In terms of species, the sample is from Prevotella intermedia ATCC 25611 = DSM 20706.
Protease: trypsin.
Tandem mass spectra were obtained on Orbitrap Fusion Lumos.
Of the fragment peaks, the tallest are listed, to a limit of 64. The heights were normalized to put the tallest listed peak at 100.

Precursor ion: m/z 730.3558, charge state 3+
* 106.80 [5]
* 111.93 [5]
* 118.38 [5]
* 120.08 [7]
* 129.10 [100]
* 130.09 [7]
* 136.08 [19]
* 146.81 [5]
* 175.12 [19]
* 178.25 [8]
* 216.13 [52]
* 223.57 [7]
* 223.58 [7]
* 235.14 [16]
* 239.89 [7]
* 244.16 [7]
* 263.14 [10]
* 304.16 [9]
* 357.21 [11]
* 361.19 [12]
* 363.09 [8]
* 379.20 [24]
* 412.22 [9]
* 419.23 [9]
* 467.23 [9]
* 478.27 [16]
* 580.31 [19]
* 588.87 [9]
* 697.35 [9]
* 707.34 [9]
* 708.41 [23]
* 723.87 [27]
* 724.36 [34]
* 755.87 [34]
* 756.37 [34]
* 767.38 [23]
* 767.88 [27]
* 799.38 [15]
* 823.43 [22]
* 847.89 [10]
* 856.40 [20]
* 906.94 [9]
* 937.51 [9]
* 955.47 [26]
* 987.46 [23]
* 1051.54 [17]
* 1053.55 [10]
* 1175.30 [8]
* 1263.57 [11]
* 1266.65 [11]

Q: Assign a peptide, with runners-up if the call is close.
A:
  SKYVNSPM[Oxidation]SQDIDKYIER [secure]

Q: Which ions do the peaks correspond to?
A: y1 +R (175.12), y2 +E (304.16), y4 +YI (580.31), y5 +K (708.41), y6 +D (823.43), y6^2 (412.22), y8 +DI (1051.54), y10 +SQ (1266.65), y11^2 +M[Oxidation] (707.34), y12^2 +P (755.87), y13^2 +S (799.38), y14^2 +N (856.40), y16^2 +YV (987.46), b2 +SK (216.13), b3 +Y (379.20), b4 +V (478.27), y12-CH4SO^2 (723.87), y13-CH4SO^2 (767.38), y14-NH3^2 (847.89), y16-CH4SO^2 (955.47), b3-H2O (361.19), internal YV-CO (235.14), internal YV (263.14), internal IDK (357.21), imm(Y) (136.08), y12-CH4SO^2 iso1 (724.36), y12^2 iso1 (756.37), y13-CH4SO^2 iso1 (767.88)